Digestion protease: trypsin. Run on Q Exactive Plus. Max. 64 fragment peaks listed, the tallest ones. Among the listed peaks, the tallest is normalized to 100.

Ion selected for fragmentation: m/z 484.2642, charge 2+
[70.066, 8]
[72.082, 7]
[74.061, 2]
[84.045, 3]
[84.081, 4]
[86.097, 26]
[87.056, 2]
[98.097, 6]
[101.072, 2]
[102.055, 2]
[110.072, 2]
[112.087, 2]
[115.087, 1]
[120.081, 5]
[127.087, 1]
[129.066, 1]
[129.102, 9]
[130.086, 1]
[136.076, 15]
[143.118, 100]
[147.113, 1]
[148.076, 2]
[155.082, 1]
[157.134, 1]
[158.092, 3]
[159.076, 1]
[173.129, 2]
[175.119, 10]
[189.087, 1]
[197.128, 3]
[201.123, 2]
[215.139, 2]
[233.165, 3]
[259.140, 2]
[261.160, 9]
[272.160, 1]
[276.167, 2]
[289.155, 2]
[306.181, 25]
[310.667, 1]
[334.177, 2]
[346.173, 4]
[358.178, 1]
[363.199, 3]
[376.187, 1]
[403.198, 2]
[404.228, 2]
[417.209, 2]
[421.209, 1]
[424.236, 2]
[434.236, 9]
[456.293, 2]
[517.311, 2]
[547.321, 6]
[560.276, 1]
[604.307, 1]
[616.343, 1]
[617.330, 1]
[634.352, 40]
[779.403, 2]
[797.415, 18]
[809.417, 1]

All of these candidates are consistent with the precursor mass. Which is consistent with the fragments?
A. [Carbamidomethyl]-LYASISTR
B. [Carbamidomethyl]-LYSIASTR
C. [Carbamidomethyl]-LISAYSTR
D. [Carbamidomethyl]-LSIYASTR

B, [Carbamidomethyl]-LYSIASTR. How many b and y ions does each candidate match? 6 for A, 9 for B, 4 for C and 5 for D.

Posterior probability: 85%
Peak identities:
a1: 143.118
y6: 634.352
imm(L/I): 86.097
a2: 306.181
y7: 797.415
imm(Y): 136.076
y1: 175.119
y4: 434.236
y5: 547.321
y3-NH3: 346.173
y3: 363.199
y1-NH3: 158.092
y7-H2O: 779.403
b2: 334.177
int(SI): 201.123
y2-NH3: 259.140
y4-NH3: 417.209
imm(T): 74.061
b3-H2O: 403.198
y2: 276.167
int(SI-CO): 173.129
imm(R-NH3): 112.087
int(SIA): 272.160
y6-H2O: 616.343
y6-NH3: 617.330
b3: 421.209
int(ST): 189.087
int(AS): 159.076